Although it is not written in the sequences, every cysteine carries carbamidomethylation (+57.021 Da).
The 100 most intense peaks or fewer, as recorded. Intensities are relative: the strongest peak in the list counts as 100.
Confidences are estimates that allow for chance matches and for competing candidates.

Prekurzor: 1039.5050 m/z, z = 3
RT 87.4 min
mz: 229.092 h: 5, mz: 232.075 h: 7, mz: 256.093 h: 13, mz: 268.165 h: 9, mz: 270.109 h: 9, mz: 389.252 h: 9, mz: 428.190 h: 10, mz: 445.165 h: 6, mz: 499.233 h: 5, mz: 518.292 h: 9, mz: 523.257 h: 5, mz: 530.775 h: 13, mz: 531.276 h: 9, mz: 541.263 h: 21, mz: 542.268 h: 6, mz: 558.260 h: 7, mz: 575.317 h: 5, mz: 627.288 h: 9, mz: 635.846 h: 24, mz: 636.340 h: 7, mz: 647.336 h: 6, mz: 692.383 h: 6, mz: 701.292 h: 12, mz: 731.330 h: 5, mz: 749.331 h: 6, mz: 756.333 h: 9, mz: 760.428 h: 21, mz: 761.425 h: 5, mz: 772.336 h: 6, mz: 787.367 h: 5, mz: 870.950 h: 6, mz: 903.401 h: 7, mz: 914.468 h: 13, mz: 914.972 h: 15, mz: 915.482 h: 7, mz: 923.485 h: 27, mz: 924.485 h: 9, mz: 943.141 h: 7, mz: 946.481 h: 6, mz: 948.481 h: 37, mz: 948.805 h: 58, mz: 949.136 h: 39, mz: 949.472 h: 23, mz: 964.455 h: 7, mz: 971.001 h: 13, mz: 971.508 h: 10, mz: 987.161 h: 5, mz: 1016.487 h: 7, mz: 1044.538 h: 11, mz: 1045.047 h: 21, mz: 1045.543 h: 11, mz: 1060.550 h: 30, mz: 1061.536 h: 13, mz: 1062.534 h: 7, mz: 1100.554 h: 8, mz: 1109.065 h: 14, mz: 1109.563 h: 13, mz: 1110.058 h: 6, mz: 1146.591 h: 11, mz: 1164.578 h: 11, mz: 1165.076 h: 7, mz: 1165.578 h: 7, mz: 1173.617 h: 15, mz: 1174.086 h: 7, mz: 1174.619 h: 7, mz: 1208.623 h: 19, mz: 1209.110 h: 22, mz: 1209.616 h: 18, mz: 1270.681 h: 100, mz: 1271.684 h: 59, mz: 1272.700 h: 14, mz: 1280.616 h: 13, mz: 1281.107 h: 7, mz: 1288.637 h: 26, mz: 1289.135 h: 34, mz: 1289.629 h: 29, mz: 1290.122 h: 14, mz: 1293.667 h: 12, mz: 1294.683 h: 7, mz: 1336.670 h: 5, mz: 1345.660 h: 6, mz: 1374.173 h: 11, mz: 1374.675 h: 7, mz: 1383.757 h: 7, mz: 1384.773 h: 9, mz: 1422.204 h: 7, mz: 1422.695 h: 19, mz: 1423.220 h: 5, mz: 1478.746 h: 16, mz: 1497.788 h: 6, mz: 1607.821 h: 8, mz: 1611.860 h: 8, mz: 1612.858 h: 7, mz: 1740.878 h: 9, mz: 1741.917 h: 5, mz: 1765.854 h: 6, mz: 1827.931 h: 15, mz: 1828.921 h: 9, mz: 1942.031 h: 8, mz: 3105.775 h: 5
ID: GTDPGLCAQEFLSENNLPIHYLEEITR
Conf.: confident
Modified residues: only the fixed ones | Calculated mass: 3115.4921 Da | Mass error: +0.4 ppm | Share of listed intensity explained: 63% | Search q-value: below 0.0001 | Neutral mass: 3115.493 Da | Order not shown by the fragments: G1-D3, P4-L6, I25-R27
Ion assignments:
mz,ion
229.092,NN internal
232.075,CA internal
256.093,b_3-H2O
268.165,PGL internal
270.109,DPG internal
389.252,y_3
499.233,PGLCA internal
518.292,y_4
523.257,b_6-H2O
530.775,y_8++
531.276,y_8++ isotope
541.263,b_6
542.268,b_6 isotope
627.288,PGLCAQ internal
635.846,y_10++
647.336,y_5
692.383,y_11++
701.292,b_7
760.428,y_6
761.425,y_6 isotope
772.336,b_8
870.950,y_14++
914.468,y_15++
914.972,y_15++ isotope
923.485,y_7
924.485,y_7 isotope
971.001,y_16++
971.508,y_16++ isotope
1044.538,y_17++
1045.047,y_17++ isotope
1045.543,y_17++ 2nd isotope
1060.550,y_8
1100.554,y_18-NH3++
1109.065,y_18++
1109.563,y_18++ isotope
1110.058,y_18++ 2nd isotope
1164.578,y_19-NH3++
1165.076,y_19-NH3++ isotope
1165.578,y_19-NH3++ 2nd isotope
1173.617,y_9
1174.619,y_9 isotope
1208.623,y_20++
1270.681,y_10
1271.684,y_10 isotope
1288.637,y_21++
1289.135,y_21++ isotope
1289.629,y_21++ 2nd isotope
1290.122,y_21++ 3rd isotope
1336.670,y_22-NH3++
1383.757,y_11
1422.204,y_24++
1422.695,y_24++ isotope
1497.788,y_12
1611.860,y_13
1612.858,y_13 isotope
1740.878,y_14
1827.931,y_15
1828.921,y_15 isotope

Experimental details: The sample was digested using trypsin. Fragmentation was carried out by HCD.